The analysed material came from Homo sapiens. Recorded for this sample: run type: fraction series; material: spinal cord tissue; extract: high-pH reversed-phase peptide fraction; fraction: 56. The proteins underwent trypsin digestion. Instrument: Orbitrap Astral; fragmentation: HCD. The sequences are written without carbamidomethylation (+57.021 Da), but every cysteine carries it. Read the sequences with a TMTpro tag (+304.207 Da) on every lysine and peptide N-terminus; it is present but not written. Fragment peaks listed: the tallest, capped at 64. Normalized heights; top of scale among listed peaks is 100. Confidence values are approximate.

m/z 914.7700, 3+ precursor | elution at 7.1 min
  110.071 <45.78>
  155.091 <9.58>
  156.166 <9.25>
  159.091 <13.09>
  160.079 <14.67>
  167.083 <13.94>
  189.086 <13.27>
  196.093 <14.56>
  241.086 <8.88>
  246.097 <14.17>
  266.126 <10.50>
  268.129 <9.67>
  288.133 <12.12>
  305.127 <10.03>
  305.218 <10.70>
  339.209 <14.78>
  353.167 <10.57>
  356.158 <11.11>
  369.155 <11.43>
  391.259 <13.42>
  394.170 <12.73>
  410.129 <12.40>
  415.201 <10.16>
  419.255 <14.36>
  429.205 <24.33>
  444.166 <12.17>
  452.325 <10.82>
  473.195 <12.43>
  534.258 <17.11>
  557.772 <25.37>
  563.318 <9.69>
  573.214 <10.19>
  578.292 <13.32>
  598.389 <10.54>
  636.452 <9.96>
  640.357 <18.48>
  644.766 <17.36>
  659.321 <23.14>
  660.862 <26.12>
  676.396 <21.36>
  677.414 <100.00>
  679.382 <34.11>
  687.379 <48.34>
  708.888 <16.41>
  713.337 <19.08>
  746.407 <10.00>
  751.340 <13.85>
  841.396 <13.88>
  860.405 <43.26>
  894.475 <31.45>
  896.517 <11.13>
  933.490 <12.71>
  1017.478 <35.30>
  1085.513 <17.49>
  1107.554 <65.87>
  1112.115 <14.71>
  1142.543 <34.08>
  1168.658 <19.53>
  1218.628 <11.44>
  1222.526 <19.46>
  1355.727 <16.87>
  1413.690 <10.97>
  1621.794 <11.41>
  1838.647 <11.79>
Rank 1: NPDNDPQGPWCYTTDPEK
Assignment confidence: probable
Other contenders: none
Modified residues: only the fixed ones | Formula: C107[13C]14H178N26[15N]4O40S | Theoretical neutral mass: 2741.2888 Da | Precursor error: -0.2 ppm | Matched intensity: 24% | Measured neutral mass: 2741.288 Da | Residues whose order the peaks leave open: P2-D5, P6-Q7, P9-W10, C11-D15, P16-K18
Assigned peaks: 677.414 (y3), 860.405 (b5), 1142.543 (b8), 659.321 (y8^2), 1085.513 (b7), 339.209 (y3^2), 419.255 (b1), 391.259 (a1), 159.091 (imm(W)), 444.166 (int. PWC)